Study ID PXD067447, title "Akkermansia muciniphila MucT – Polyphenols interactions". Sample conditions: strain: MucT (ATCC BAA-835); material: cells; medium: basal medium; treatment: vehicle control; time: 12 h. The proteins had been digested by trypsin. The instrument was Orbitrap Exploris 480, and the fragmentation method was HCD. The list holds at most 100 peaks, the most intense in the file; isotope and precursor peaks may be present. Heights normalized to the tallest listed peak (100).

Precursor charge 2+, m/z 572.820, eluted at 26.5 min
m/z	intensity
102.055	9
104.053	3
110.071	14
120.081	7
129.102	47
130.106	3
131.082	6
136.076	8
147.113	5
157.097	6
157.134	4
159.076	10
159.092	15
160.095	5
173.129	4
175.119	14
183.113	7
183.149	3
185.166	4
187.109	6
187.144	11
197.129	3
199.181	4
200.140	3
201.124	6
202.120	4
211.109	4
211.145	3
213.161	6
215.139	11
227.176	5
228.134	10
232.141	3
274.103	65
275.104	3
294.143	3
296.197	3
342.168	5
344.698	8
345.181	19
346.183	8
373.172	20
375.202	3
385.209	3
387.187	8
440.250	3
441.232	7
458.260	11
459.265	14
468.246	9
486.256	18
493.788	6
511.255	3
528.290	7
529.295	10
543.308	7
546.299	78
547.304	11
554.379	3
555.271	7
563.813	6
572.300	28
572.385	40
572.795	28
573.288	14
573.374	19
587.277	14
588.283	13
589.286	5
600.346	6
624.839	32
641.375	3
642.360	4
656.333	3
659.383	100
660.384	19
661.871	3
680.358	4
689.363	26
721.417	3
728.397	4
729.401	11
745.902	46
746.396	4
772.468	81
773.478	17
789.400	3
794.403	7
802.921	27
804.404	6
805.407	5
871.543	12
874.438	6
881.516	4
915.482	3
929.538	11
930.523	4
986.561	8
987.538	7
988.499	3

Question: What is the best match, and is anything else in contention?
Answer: TGDVLISINGR [99%]

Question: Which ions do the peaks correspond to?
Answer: 131.082 -> a2, 159.076 -> b2, 173.129 -> internal-IS-CO, 175.119 -> y1, 183.113 -> internal-IS-H2O, 185.166 -> internal-VL-CO, 199.181 -> internal-LI-CO, 200.140 -> internal-IN-CO, 201.124 -> internal-IS, 213.161 -> internal-VL, 227.176 -> internal-LI, 228.134 -> internal-IN, 232.141 -> y2, 274.103 -> b3, 275.104 -> b3 M+1, 373.172 -> b4, 385.209 -> internal-GDVL, 458.260 -> a5, 459.265 -> y4, 468.246 -> b5-H2O, 486.256 -> b5, 493.788 -> y9^2, 528.290 -> y5-H2O, 546.299 -> y5, 547.304 -> y5 M+1, 563.813 -> prec-H2O^2, 641.375 -> y6-H2O, 642.360 -> y6-NH3, 659.383 -> y6, 660.384 -> y6 M+1, 772.468 -> y7, 773.478 -> y7 M+1, 871.543 -> y8, 986.561 -> y9

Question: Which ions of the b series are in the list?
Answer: b2, b3, b4 and b5.

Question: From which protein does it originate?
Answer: PDZ domain-containing protein (Amuc_0119, B2ULS0), residues 325 to 335.

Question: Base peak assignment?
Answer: Ion y6 is the peak at m/z 659.383: the last 6 residues (ISINGR), charge 1+.

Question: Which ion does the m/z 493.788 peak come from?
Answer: Ion: y9^2. m/z: 493.788. Corresponds to the last 9 residues (DVLISINGR), charge 2+.